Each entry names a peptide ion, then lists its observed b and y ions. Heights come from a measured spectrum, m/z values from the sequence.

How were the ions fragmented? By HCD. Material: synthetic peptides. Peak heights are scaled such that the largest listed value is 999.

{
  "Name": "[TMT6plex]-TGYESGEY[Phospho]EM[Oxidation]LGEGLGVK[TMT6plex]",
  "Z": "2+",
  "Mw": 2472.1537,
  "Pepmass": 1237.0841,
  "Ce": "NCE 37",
  "MZ": [331.218, 376.276, 388.239, 475.344, 532.366, 551.303, 645.450, 680.345, 702.471, 767.377, 824.399, 831.514, 888.535, 953.441, 1001.619, 1325.514],
  "ab": [260, 999, 210, 210, 579, 320, 160, 500, 559, 220, 100, 120, 340, 310, 180, 120],
  "ann": ["b1", "y1", "b2", "y2", "y3", "b3", "y4", "b4", "y5", "b5", "b6", "y6", "y7", "b7", "y8", "b9"]
}

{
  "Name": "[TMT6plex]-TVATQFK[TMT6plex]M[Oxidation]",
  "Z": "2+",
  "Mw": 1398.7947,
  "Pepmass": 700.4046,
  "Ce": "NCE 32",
  "MZ": [331.218, 430.286, 501.323, 523.311, 602.371, 617.882, 670.380, 730.430, 798.438, 877.498, 899.486, 970.523, 1069.591],
  "ab": [529, 500, 480, 90, 310, 999, 110, 450, 80, 310, 200, 260, 160],
  "ann": ["b1", "b2", "b3", "y2", "b4", "b7^2+", "y3", "b5", "y4", "b6", "y5", "y6", "y7"]
}

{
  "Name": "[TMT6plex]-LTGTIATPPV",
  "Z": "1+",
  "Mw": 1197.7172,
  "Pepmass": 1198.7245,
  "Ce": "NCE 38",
  "MZ": [215.139, 312.192, 343.254, 444.302, 501.323, 602.371, 715.455, 786.492, 887.540],
  "ab": [400, 380, 430, 220, 250, 999, 619, 639, 140],
  "ann": ["y2", "y3", "b1", "b2", "b3", "b4", "b5", "b6", "b7"]
}

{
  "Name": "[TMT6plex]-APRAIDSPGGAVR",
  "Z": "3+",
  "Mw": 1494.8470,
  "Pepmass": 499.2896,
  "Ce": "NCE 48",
  "MZ": [175.119, 274.187, 277.684, 278.664, 301.207, 313.203, 345.224, 369.745, 398.260, 402.246, 427.258, 459.267, 470.774, 547.811, 554.361, 556.320, 576.322, 643.352, 758.379, 853.509, 940.541, 942.500],
  "ab": [729, 50, 270, 10, 999, 40, 20, 30, 20, 40, 400, 220, 100, 50, 20, 170, 20, 230, 70, 70, 10, 30],
  "ann": ["y1", "y2", "b3^2+", "y6^2+", "b1", "b4^2+", "y3", "b5^2+", "b2", "y4", "b6^2+", "y5", "b7^2+", "b9^2+", "b3", "y6", "b10^2+", "y7", "y8", "b6", "b7", "y10"]
}

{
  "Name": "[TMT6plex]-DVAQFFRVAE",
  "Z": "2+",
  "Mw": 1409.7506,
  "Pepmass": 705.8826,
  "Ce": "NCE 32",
  "MZ": [148.060, 219.098, 345.197, 444.266, 474.267, 515.303, 547.303, 596.837, 621.336, 632.356, 643.361, 768.404, 790.430, 896.462, 937.498, 967.500, 1066.568],
  "ab": [50, 160, 639, 290, 110, 320, 999, 300, 160, 789, 869, 280, 839, 260, 350, 649, 949],
  "ann": ["y1", "y2", "b1", "b2", "y4", "b3", "b7^2+", "b8^2+", "y5", "b9^2+", "b4", "y6", "b5", "y7", "b6", "y8", "y9"]
}

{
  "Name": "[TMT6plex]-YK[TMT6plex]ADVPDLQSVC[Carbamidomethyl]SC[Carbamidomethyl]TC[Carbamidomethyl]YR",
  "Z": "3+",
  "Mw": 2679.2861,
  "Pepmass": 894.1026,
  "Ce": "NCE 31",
  "MZ": [175.119, 468.781, 518.316, 566.842, 624.355, 680.897, 744.927, 788.443, 837.977, 846.323, 936.555, 1006.354, 1035.624, 1105.422, 1192.454, 1320.513, 1433.597, 1645.677, 1744.745],
  "ab": [91, 999, 272, 45, 681, 227, 272, 182, 45, 91, 136, 318, 182, 136, 318, 91, 136, 91, 91],
  "ann": ["y1", "b4^2+", "b5^2+", "b6^2+", "b7^2+", "b8^2+", "b9^2+", "b10^2+", "b11^2+", "y6", "b4", "y7", "b5", "y8", "y9", "y10", "y11", "y13", "y14"]
}

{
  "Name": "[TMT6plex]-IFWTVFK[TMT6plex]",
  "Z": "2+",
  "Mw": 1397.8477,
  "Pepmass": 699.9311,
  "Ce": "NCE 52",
  "MZ": [343.254, 376.276, 490.323, 523.344, 622.413, 676.402, 723.460, 777.450],
  "ab": [999, 280, 400, 200, 50, 90, 40, 40],
  "ann": ["b1", "y1", "b2", "y2", "y3", "b3", "y4", "b4"]
}

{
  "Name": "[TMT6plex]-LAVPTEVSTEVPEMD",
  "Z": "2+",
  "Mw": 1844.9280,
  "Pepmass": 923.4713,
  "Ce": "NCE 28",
  "MZ": [134.045, 265.085, 343.254, 394.128, 414.291, 491.181, 513.360, 590.249, 840.503, 939.571, 1026.603, 1127.651, 1256.694, 1355.762],
  "ab": [20, 140, 20, 20, 40, 999, 290, 110, 100, 100, 30, 30, 160, 340],
  "ann": ["y1", "y2", "b1", "y3", "b2", "y4", "b3", "y5", "b6", "b7", "b8", "b9", "b10", "b11"]
}

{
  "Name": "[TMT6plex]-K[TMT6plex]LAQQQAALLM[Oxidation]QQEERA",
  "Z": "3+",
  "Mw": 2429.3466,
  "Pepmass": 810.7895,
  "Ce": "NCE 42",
  "MZ": [246.156, 294.218, 350.760, 375.199, 386.278, 450.308, 504.241, 514.337, 578.366, 587.428, 613.885, 632.300, 649.403, 700.512, 705.945, 760.358, 771.549, 899.608, 907.394, 1027.666, 1155.725, 1226.762, 1297.799],
  "ab": [240, 280, 310, 290, 490, 539, 80, 719, 999, 330, 709, 80, 519, 130, 100, 120, 170, 160, 20, 100, 60, 30, 30],
  "ann": ["y2", "b1^2+", "b2^2+", "y3", "b3^2+", "b4^2+", "y4", "b5^2+", "b6^2+", "b1", "b7^2+", "y5", "b8^2+", "b2", "b9^2+", "y6", "b3", "b4", "y7", "b5", "b6", "b7", "b8"]
}

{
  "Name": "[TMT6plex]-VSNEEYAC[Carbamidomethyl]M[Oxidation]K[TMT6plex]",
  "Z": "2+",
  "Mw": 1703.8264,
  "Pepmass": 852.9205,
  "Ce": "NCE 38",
  "MZ": [329.239, 376.276, 416.271, 523.311, 530.314, 659.356, 683.342, 754.379, 788.399, 917.442, 951.462, 1022.499, 1046.485, 1175.527, 1182.530, 1376.602],
  "ab": [999, 530, 308, 62, 296, 432, 86, 62, 752, 62, 444, 382, 25, 25, 222, 49],
  "ann": ["b1", "y1", "b2", "y2", "b3", "b4", "y3", "y4", "b5", "y5", "b6", "b7", "y6", "y7", "b8", "y9"]
}

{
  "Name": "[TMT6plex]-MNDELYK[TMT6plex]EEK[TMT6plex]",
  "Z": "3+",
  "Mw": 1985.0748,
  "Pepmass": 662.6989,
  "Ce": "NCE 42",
  "MZ": [361.211, 376.276, 475.254, 496.313, 505.318, 577.845, 590.281, 634.361, 676.868, 698.908, 719.323, 741.389, 756.422, 805.910, 813.443, 832.407, 991.619, 995.471],
  "ab": [340, 709, 260, 70, 400, 190, 999, 490, 90, 210, 699, 70, 70, 90, 90, 370, 80, 200],
  "ann": ["b1", "y1", "b2", "y4^2+", "y2", "y5^2+", "b3", "y3", "b7^2+", "y7^2+", "b4", "b8^2+", "y8^2+", "b9^2+", "y9^2+", "b5", "y4", "b6"]
}

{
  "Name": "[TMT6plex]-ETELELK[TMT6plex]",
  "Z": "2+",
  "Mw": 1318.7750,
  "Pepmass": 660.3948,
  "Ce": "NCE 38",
  "MZ": [359.213, 376.276, 460.260, 489.360, 589.303, 618.402, 702.387, 731.486, 831.430, 860.529, 944.514, 961.577],
  "ab": [889, 999, 320, 789, 829, 400, 460, 340, 799, 140, 240, 310],
  "ann": ["b1", "y1", "b2", "y2", "b3", "y3", "b4", "y4", "b5", "y5", "b6", "y6"]
}

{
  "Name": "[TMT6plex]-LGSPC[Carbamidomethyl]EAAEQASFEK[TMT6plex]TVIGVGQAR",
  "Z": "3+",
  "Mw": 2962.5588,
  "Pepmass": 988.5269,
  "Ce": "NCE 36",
  "MZ": [175.119, 246.156, 343.254, 374.215, 400.276, 431.236, 487.308, 587.326, 629.396, 693.917, 700.410, 744.391, 767.451, 799.478, 810.967, 846.486, 873.434, 900.526, 910.515, 944.471, 975.036, 1010.555, 1015.508, 1032.527, 1046.073, 1083.051, 1110.595, 1132.585, 1144.551, 1189.127, 1190.610, 1217.638, 1239.136, 1257.784, 1267.172, 1272.609, 1282.652, 1295.683, 1311.163, 1343.646, 1359.712, 1386.827, 1430.678, 1533.895, 1577.747, 1620.927, 1691.964, 1706.789],
  "ab": [440, 70, 569, 50, 350, 320, 999, 679, 450, 140, 420, 160, 180, 280, 310, 230, 460, 390, 270, 410, 130, 170, 360, 250, 270, 240, 120, 300, 430, 220, 90, 160, 669, 230, 80, 180, 110, 50, 320, 120, 60, 170, 50, 90, 40, 150, 120, 60],
  "ann": ["y1", "y2", "b1", "y3", "b2", "y4", "b3", "y6", "y10^2+", "y11^2+", "y7", "b5", "y12^2+", "y8", "y13^2+", "y14^2+", "b6", "y9", "y15^2+", "b7", "y16^2+", "y17^2+", "b8", "b15^2+", "y18^2+", "b16^2+", "y19^2+", "b17^2+", "b9", "b18^2+", "y20^2+", "b19^2+", "y21^2+", "y10", "b20^2+", "b10", "y22^2+", "b21^2+", "y23^2+", "b11", "b22^2+", "y11", "b12", "y12", "b13", "y13", "y14", "b14"]
}

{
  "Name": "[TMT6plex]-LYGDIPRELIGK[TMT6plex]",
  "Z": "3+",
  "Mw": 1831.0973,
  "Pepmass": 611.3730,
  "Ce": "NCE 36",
  "MZ": [343.254, 376.276, 433.297, 472.808, 506.318, 521.335, 522.806, 546.381, 563.339, 577.877, 587.327, 643.869, 659.465, 663.901, 678.366, 700.411, 745.432, 788.508, 791.450],
  "ab": [130, 30, 210, 20, 40, 110, 50, 120, 20, 999, 30, 20, 80, 50, 649, 10, 160, 80, 150],
  "ann": ["b1", "y1", "y2", "y6^2+", "b2", "y7^2+", "b7^2+", "y3", "b3", "y8^2+", "b8^2+", "b9^2+", "y4", "y10^2+", "b4", "b10^2+", "y11^2+", "y5", "b5"]
}